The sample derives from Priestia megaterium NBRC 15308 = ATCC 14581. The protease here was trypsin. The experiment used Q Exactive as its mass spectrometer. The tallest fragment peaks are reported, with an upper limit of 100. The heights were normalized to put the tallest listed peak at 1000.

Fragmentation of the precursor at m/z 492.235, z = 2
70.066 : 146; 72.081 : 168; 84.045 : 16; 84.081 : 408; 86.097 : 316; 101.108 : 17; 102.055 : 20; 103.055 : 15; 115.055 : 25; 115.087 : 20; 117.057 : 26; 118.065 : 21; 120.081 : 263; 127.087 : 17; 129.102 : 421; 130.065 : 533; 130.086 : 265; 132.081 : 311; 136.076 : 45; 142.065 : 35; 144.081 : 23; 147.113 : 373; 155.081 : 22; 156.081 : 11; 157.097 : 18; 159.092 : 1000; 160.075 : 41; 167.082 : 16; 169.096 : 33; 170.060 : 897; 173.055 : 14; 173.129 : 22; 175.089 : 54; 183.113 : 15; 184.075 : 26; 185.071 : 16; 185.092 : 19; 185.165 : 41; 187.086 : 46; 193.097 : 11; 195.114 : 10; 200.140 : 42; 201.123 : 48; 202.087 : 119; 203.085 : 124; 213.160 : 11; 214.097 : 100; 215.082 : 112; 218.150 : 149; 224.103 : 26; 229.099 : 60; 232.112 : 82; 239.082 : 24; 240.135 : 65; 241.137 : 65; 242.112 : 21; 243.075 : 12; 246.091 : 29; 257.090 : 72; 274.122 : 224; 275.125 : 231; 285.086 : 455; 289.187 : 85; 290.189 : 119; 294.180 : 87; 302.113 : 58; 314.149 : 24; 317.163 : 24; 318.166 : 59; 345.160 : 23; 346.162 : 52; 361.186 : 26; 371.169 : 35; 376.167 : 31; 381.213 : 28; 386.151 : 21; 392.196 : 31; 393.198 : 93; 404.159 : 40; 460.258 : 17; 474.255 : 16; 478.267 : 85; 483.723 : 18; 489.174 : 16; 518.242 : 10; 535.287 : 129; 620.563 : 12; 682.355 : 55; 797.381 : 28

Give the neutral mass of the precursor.
That works out to 982.455 Da: (m/z − 1.00728) × 2.

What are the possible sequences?
WDFGPSFK [firm, 99%]

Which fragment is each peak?
  70.07 imm P
  84.08 imm K-NH3
  101.11 imm K
  120.08 imm F
  129.10 y1-H2O
  130.09 y1-NH3
  147.11 y1
  159.09 imm W
  224.10 internal-GPS-H2O
  242.11 internal-GPS
  274.12 a2
  294.18 y2
  302.11 b2
  381.21 y3
  460.26 y4-H2O
  478.27 y4
  483.72 precursor-NH3++
  535.29 y5
  682.36 y6
  797.38 y7

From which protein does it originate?
Binding--dependent transport system inner membrane component family protein (BG04_2997, A0A0B6ARR5), residues 73 to 80.

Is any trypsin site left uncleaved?
Missed sites: 0.